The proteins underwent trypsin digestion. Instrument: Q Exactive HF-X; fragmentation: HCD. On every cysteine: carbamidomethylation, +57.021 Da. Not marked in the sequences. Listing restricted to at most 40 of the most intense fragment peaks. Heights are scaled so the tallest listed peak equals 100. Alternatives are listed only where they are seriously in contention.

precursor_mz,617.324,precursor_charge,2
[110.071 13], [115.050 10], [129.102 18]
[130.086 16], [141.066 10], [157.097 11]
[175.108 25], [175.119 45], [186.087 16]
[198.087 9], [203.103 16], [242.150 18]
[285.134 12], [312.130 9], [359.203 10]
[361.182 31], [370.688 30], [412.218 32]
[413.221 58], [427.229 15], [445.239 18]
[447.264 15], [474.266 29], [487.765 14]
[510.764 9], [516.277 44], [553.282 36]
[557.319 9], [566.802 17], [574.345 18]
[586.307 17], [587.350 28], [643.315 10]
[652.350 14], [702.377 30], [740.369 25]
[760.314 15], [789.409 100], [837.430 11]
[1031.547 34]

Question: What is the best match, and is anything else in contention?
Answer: TTK(+114.04)SDIIADR (99%)

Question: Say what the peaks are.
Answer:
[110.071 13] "unassigned", [115.050 10] "unassigned", [129.102 18] "unassigned"
[130.086 16] "unassigned", [141.066 10] "unassigned", [157.097 11] "unassigned"
[175.108 25] "a2", [175.119 45] "y1", [186.087 16] "unassigned"
[198.087 9] "unassigned", [203.103 16] "b2", [242.150 18] "unassigned"
[285.134 12] "unassigned", [312.130 9] "unassigned", [359.203 10] "unassigned"
[361.182 31] "y3", [370.688 30] "unassigned", [412.218 32] "unassigned"
[413.221 58] "unassigned", [427.229 15] "b3-H2O", [445.239 18] "b3"
[447.264 15] "unassigned", [474.266 29] "y4", [487.765 14] "unassigned"
[510.764 9] "unassigned", [516.277 44] "y8(2+)", [553.282 36] "unassigned"
[557.319 9] "unassigned", [566.802 17] "y9(2+)", [574.345 18] "unassigned"
[586.307 17] "unassigned", [587.350 28] "y5", [643.315 10] "unassigned"
[652.350 14] "unassigned", [702.377 30] "y6", [740.369 25] "unassigned"
[760.314 15] "unassigned", [789.409 100] "y7", [837.430 11] "unassigned"
[1031.547 34] "y8"

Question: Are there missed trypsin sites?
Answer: Zero missed sites.

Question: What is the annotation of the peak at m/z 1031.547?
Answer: Ion y8 is the peak at m/z 1031.547: the last 8 residues (KSDIIADR), charge 1+.

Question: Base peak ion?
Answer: That peak, m/z 789.409, is y7: the last 7 residues (SDIIADR), charge 1+.

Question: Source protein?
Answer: Pleiotropic drug resistance proteins (PDR1-15), ABC superfamily (A0A0F7SH15), residues 1023 to 1032.